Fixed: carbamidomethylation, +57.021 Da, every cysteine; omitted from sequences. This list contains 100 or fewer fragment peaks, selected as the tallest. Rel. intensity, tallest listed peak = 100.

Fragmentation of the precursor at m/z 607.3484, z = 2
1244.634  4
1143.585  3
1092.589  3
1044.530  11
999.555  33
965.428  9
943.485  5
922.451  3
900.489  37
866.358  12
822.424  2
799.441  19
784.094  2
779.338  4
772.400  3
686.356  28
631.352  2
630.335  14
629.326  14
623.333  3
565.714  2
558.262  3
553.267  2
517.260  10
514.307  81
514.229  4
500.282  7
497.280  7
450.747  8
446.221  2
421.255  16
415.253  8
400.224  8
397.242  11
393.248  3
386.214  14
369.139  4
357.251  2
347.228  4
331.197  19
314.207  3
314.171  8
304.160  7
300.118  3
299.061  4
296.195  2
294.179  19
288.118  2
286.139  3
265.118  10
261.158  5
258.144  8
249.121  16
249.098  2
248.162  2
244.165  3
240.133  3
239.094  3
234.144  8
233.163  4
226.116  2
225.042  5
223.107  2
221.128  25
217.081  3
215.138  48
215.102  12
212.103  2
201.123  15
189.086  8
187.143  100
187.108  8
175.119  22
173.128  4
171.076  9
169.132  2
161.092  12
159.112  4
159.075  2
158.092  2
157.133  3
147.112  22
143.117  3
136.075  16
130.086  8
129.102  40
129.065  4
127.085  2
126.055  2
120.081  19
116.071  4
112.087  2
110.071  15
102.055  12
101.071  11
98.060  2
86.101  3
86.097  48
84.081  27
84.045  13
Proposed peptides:
1. TIVTIGDPNRK: 0.99
Calculated mass: 1212.6826 Da | Mass error: -0.3 ppm | Share of listed intensity explained: 53% | Cleavages seen: 6 of 10 | Taxon: Mytilus edulis | Observed mass: 1212.682 Da
Peak assignments:
84.08	imm K-NH3
86.10	imm L/I
112.09	imm R-NH3
129.10	y1-H2O
130.09	y1-NH3
147.11	y1
173.13	internal-VT-CO
187.14	a2
201.12	internal-VT
212.10	internal-PN
215.14	b2
286.14	internal-IGD
296.20	b3-H2O
314.21	b3
397.24	b4-H2O
400.22	y7^2
415.25	b4
450.75	y8^2
497.28	y4-NH3
500.28	y9^2
514.31	y4
686.36	y6
799.44	y7
900.49	y8
999.56	y9

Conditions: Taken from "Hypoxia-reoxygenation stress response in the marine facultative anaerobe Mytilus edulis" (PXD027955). Species sampled: Mytilus edulis. Experimental condition: material: digestive gland mitochondria; extract: phosphoprotein enrichment; treatment: normoxic control. The digesting enzyme was trypsin. The measurements were made on Q Exactive.